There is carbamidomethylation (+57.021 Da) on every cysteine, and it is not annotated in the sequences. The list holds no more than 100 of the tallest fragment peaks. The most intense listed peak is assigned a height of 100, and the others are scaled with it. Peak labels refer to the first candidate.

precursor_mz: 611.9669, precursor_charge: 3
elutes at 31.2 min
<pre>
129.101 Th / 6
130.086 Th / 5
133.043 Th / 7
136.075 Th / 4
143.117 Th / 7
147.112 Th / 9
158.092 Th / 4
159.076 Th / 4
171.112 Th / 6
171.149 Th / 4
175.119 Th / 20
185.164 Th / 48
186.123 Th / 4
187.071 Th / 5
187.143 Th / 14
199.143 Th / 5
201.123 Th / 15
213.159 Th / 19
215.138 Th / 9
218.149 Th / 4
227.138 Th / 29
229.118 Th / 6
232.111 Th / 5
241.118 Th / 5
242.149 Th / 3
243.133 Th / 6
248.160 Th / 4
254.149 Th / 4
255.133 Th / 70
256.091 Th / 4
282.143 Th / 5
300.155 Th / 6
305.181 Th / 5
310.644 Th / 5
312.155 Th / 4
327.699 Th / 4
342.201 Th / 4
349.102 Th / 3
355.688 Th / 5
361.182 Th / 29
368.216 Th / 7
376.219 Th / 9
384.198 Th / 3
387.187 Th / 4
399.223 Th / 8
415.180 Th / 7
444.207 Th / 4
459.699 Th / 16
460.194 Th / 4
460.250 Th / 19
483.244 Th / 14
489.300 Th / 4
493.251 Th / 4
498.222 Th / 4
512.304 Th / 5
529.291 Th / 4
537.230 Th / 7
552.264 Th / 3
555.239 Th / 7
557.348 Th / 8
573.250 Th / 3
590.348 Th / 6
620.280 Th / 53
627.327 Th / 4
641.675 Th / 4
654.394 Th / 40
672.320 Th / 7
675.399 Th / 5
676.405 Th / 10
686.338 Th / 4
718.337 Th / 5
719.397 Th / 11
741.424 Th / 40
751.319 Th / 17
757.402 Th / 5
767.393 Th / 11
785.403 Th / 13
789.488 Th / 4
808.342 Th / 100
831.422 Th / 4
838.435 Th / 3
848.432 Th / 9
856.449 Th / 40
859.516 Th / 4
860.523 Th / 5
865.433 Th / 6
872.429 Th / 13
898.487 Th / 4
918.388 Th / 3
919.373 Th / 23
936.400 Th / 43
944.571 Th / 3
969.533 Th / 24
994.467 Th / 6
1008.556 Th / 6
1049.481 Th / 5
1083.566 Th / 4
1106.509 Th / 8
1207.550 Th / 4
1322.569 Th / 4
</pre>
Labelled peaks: y(1) +R = 175.119, y(3) +GE = 361.182, y(4) +V = 460.250, y(5) +C = 620.280, y(5)^2 = 310.644, y(6) +M = 751.319, y(7) +G = 808.342, y(8) +Q = 936.400, y(9) +L = 1049.481, y(10) +G = 1106.509, y(11) +T = 1207.550, y(12) +D = 1322.569, y(13)^2 +L = 718.337, b(2) +VI = 213.159, b(3) +E = 342.201, b(4) +G = 399.223, b(5) +L = 512.304, b(6) +D = 627.327, b(8) +TG = 785.403, b(9) +L = 898.487, b(11) +QG = 1083.566, y(1)-17 = 158.092, y(8)-18 = 918.388, y(8)-17 = 919.373, y(8)-18^2 = 459.699, y(8)-17^2 = 460.194, b(8)-18 = 767.393, a(2) = 185.164, a(8) = 757.402, internal-GL-28 = 143.117, internal-TG = 159.076, internal-GL = 171.112, internal-EG = 187.071, internal-LD-28 = 201.123, internal-IE-28 = 215.138, internal-LD = 229.118, internal-LQ = 242.149, internal-IE = 243.133, internal-IEG-18 = 282.143, internal-IEG = 300.155, internal-GMC = 349.102, internal-GLDT = 387.187, internal-EGLD = 415.180, imm. C(cam) = 133.043
Candidate: VIEGLDTGLQGMCVGER (0.99)
Modifications: only the fixed ones
Mass error: +1.5 ppm
Share of listed intensity explained: 52%
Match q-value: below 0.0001
Source protein: peptidylprolyl isomerase (FKBP10, A0A8C0YU11)
Residues: 435-451
Species: Canis lupus
Precursor neutral mass: 1832.879 Da

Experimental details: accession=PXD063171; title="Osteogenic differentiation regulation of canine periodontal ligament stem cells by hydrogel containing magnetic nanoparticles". Organism of origin: Canis lupus lupus. Recorded for this sample: material: periodontal ligament stem cells. Proteins were digested with trypsin. Spectra from Q Exactive.